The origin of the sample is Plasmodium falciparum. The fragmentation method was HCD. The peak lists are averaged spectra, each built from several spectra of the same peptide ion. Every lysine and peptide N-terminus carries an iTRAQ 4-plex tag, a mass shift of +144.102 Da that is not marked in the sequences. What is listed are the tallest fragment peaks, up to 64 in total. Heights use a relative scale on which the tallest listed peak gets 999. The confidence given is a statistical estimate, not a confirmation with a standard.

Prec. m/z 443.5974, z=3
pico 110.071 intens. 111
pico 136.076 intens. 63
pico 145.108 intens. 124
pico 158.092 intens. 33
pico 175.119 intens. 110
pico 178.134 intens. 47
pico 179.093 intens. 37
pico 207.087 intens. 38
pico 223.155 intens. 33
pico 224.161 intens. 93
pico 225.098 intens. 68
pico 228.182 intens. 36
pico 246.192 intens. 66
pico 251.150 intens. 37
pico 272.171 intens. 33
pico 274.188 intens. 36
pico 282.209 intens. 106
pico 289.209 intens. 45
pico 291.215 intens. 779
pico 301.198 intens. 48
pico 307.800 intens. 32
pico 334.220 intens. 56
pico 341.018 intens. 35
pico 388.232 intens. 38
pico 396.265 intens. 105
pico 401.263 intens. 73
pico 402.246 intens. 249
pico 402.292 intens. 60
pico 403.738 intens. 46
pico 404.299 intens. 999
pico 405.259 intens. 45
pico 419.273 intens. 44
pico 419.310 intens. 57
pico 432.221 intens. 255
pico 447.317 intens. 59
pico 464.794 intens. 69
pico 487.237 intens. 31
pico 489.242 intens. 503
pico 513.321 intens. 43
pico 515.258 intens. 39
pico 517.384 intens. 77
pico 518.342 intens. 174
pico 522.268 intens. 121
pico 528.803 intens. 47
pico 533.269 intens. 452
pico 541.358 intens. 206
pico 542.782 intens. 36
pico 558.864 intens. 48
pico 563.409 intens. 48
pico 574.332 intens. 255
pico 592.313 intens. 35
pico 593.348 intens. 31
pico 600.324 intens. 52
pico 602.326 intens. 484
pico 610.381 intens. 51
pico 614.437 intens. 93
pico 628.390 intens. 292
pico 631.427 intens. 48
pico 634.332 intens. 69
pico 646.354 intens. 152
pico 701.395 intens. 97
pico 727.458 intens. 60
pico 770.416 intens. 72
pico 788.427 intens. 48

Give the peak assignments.
291.215 [y1 +K]; 404.299 [y2 +L]; 541.358 [y3 +H]; 628.390 [y4 +S]; 727.458 [y5 +V]; 432.221 [b3 +TAD]; 489.242 [b4 +G]; 602.326 [b5 +I]; 701.395 [b6 +V]; 788.427 [b7 +S]; 274.188 [y1-NH3]; 610.381 [y4-H2O]; 770.416 [b7-H2O]; 574.332 [a5]; 207.087 [int SH-H2O]; 223.155 [int HL-CO]; 225.098 [int SH]; 251.150 [int HL]; 110.071 [Imm-H]; 145.108 [cleaved tag]

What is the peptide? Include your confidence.
TADGIVSHLK (firm)